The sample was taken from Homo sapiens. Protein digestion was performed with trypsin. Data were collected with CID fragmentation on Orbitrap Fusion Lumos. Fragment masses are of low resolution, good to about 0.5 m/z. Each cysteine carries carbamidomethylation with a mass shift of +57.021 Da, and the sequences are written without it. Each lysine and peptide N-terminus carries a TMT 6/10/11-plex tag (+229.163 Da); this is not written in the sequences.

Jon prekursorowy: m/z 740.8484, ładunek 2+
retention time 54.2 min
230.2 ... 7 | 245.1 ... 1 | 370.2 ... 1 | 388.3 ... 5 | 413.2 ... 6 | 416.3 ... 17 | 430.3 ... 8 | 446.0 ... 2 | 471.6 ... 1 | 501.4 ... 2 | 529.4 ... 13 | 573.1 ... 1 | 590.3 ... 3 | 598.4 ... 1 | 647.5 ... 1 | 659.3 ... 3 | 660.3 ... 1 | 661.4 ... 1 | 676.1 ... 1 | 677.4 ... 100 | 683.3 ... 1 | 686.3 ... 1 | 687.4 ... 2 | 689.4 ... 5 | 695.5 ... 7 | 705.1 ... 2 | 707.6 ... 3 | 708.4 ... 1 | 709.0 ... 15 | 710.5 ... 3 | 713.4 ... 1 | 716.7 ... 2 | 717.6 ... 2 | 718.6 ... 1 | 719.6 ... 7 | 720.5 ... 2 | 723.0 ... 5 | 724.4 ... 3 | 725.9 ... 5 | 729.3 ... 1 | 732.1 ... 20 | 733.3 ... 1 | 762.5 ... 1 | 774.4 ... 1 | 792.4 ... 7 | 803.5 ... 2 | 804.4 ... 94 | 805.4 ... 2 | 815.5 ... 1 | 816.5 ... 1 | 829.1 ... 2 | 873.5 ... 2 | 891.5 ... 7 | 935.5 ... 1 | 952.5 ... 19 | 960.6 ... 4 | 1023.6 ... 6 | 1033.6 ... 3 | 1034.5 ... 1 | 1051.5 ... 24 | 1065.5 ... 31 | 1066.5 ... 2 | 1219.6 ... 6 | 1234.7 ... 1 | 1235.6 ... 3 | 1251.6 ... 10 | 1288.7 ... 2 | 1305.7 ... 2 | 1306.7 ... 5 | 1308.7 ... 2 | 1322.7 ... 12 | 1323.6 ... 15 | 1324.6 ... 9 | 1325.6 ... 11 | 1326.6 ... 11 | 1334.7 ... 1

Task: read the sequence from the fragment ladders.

Precursor: m/z 740.8484; charge: 2+; neutral mass: 1479.682 Da.

With water plus a proton (19.018) as the starting point, the y ladder from the C-terminus reads:
y? 430.3: +411.3 = an open gap
y? 590.3: +160.0 = C(+57.02)
y? 677.4: +87.1 = S
y? 792.4: +115.0 = D
y? 952.5: +160.1 = C(+57.02)
y? 1065.5: +113.0 = L/I
Whole peptide (MH+) minus the last y ion: 415.2 = W with the terminal +229.16

b ladder from the N-terminus, baseline proton = 1.007:
b1 416.3: +415.3 = W with the terminal +229.16
b2 529.4: +113.1 = L/I
b3 689.4: +160.0 = C(+57.02)
b4 804.4: +115.0 = D
b5 891.5: +87.1 = S
b6 1051.5: +160.0 = C(+57.02)
b8 1219.6: +168.1 = a gap consistent with A + P
b9 1306.7: +87.1 = S
Gap between the last b ion and the whole peptide (MH+, less water): 156.0 = R

Result: WLCDSC[gap 168.1]SR, incomplete where a mass is shown. Read L as L or I.

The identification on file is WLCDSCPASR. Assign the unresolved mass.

PA accounts for the 168.1 gap (calc. 168.090).
Its calculated mass is 1479.680 Da, and the precursor gives 1479.682.

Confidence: 0.99
Fragment assignments: 430.3 y4 | 590.3 y5 | 677.4 y6 | 792.4 y7 | 952.5 y8 | 1065.5 y9 | 416.3 b1 | 529.4 b2 | 689.4 b3 | 804.4 b4 | 891.5 b5 | 1051.5 b6 | 1219.6 b8 | 1306.7 b9 | 413.2 y4-NH3 | 659.3 y6-H2O | 1033.6 b6-H2O | 1023.6 a6 | 732.1 p-H2O^2 | 805.4 b4 M+1 | 1034.5 b6-H2O M+1 | 1066.5 y9 M+1